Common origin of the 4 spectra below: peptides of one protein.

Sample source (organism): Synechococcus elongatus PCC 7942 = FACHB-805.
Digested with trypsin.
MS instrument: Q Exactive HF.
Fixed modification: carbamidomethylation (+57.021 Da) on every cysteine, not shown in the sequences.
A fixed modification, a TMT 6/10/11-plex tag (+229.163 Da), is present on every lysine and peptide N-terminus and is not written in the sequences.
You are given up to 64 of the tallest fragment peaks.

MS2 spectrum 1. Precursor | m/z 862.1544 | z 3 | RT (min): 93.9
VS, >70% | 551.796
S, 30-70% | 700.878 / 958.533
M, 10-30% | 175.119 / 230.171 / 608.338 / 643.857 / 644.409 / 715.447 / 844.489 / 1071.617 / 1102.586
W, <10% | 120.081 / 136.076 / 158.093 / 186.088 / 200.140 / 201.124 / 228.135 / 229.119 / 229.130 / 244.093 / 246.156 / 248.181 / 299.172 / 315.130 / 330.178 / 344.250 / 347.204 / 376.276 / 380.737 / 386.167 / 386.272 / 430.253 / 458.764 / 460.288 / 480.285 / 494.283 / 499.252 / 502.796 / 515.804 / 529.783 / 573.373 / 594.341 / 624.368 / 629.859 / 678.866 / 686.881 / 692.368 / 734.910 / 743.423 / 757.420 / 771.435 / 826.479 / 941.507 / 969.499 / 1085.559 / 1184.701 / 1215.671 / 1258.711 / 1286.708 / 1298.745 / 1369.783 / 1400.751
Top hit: RTPGFAGADLANLLNEAAILTAR (near certain, 99%)
Fragment ions: {"y1": 175.119, "y2": 246.156, "y3": 347.204, "y4": 460.288, "y5": 573.373, "y6": 644.409, "y7": 715.447, "y8": 844.489, "y9": 958.533, "y10": 1071.617, "y11": 1184.701, "y12": 1298.745, "y13": 1369.783, "b1": 386.272, "b6(2+)": 430.253, "b7(2+)": 458.764, "b8(2+)": 494.283, "b9": 1102.586, "b9(2+)": 551.796, "b10": 1215.671, "b10(2+)": 608.338, "b11": 1286.708, "b11(2+)": 643.857, "b12": 1400.751, "b12(2+)": 700.878, "b13(2+)": 757.420, "y1-NH3": 158.093, "y2-NH3": 229.130, "y3-NH3": 330.178, "y8-H2O": 826.479, "y9-NH3": 941.507, "b4-NH3": 624.368, "b5-NH3": 771.435, "b9-NH3": 1085.559, "b12-NH3(2+)": 692.368, "a11": 1258.711, "int(AN)": 186.088, "int(NL-CO)": 200.140, "int(DL-CO)": 201.124, "int(NL)": 228.135, "int(DL)": 229.119, "int(NE)": 244.093, "int(LAN)": 299.172, "int(NEA)": 315.130, "int(NEAA)": 386.167, "Imm-F": 120.081, "cleaved tag": 230.171}

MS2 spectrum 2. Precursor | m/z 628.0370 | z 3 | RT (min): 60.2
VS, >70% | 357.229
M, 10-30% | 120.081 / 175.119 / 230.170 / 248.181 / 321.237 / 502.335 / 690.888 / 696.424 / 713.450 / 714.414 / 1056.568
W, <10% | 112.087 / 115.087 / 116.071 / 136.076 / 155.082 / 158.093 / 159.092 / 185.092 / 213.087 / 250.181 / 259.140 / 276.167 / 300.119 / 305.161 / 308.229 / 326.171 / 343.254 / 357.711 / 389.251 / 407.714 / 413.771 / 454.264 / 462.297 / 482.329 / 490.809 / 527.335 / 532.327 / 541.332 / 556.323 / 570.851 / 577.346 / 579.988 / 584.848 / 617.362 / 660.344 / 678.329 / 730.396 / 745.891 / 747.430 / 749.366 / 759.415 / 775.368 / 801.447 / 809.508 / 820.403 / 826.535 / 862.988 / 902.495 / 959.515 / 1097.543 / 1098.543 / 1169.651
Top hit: LRVDLPGTSPDLITR (near certain, 99%)
Fragment ions: {"y1": 175.119, "y2": 276.167, "y3": 389.251, "y4": 502.335, "y5": 617.362, "y6": 714.414, "y6(2+)": 357.711, "y7": 801.447, "y8": 902.495, "y9": 959.515, "y10": 1056.568, "y11": 1169.651, "b1": 343.254, "b2(2+)": 250.181, "b4": 713.450, "b4(2+)": 357.229, "b5": 826.535, "b5(2+)": 413.771, "b6(2+)": 462.297, "b7(2+)": 490.809, "b8(2+)": 541.332, "b9(2+)": 584.848, "b11(2+)": 690.888, "b12(2+)": 747.430, "y1-NH3": 158.093, "y2-NH3": 259.140, "b2-NH3": 482.329, "b4-NH3": 696.424, "b5-NH3": 809.508, "b8-H2O(2+)": 532.327, "int(PG)": 155.082, "int(SP)": 185.092, "int(PD)": 213.087, "int(SPD)": 300.119, "int(DLP)": 326.171, "Imm-R-NH3": 112.087, "cleaved tag": 230.170}
Probable co-eluting peptide: FGEDAALFR/2 at m/z 627.84, with y5 577.346, b4 678.329, b5 749.366, b6 820.403

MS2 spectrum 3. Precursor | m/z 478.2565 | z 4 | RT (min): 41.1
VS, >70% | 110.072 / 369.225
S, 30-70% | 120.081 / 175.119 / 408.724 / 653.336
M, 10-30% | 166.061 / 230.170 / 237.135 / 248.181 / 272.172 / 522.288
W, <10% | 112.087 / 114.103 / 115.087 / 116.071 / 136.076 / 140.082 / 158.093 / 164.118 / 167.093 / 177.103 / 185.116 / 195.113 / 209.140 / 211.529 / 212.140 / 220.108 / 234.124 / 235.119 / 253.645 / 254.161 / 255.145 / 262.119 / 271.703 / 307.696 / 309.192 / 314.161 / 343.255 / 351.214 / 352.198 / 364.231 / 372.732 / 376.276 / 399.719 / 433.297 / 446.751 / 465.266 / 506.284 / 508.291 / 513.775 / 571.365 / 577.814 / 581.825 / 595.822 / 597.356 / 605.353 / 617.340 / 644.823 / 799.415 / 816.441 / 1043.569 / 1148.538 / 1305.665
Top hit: LRDSDINFDVHPPR (near certain, 99%)
Fragment ions: {"y1": 175.119, "y2": 272.172, "y3": 369.225, "y3(2+)": 185.116, "y4": 506.284, "y4(2+)": 253.645, "y5": 605.353, "b1": 343.255, "b3(2+)": 307.696, "b4(2+)": 351.214, "b5": 816.441, "b5(2+)": 408.724, "b6(2+)": 465.266, "b7": 1043.569, "b7(2+)": 522.288, "b8(2+)": 595.822, "b9": 1305.665, "b9(2+)": 653.336, "y1-NH3": 158.093, "y2-H2O": 254.161, "y2-NH3": 255.145, "y3-NH3": 352.198, "b3-NH3": 597.356, "b5-NH3": 799.415, "b5-H2O(2+)": 399.719, "b7-NH3(2+)": 513.775, "b9-NH3(2+)": 644.823, "int(PP)": 195.113, "int(VH-CO)": 209.140, "int(NF-CO)": 234.124, "int(HP)": 235.119, "int(VH)": 237.135, "int(NF)": 262.119, "Imm-H": 110.072, "Imm-R-NH3": 112.087, "Imm-F": 120.081, "cleaved tag": 230.170}

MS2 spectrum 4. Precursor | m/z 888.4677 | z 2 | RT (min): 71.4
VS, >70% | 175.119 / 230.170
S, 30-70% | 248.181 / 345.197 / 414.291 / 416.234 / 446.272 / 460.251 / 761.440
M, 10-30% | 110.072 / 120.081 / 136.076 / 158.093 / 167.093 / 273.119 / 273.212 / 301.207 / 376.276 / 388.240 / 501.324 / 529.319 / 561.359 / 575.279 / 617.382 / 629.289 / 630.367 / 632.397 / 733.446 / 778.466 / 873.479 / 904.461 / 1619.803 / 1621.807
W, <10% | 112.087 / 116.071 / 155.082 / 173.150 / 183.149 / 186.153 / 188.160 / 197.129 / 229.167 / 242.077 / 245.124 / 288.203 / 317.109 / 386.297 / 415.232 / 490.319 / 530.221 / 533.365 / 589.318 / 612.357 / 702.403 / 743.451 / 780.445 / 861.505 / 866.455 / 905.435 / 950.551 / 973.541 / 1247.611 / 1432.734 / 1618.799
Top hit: DAITLTEIDDAVDR (near certain, 99%)
Fragment ions: {"y1": 175.119, "y4": 460.251, "y5": 575.279, "y11": 1247.611, "b1": 345.197, "b2": 416.234, "b3": 529.319, "b4": 630.367, "b5": 743.451, "b7": 973.541, "y1-NH3": 158.093, "y2-NH3": 273.119, "b4-H2O": 612.357, "a2": 388.240, "a3": 501.324, "Imm-R-NH3": 112.087, "cleaved tag": 230.170}

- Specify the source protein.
  ATP-dependent zinc metalloprotease FtsH (ftsH, Q31PP7).

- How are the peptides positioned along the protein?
  LRVDLPGTSPDLITR (86-100), LRDSDINFDVHPPR (101-114), RTPGFAGADLANLLNEAAILTAR (374-396), DAITLTEIDDAVDR (400-413).

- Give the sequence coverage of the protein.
  66 of the 630 residues, or 10%.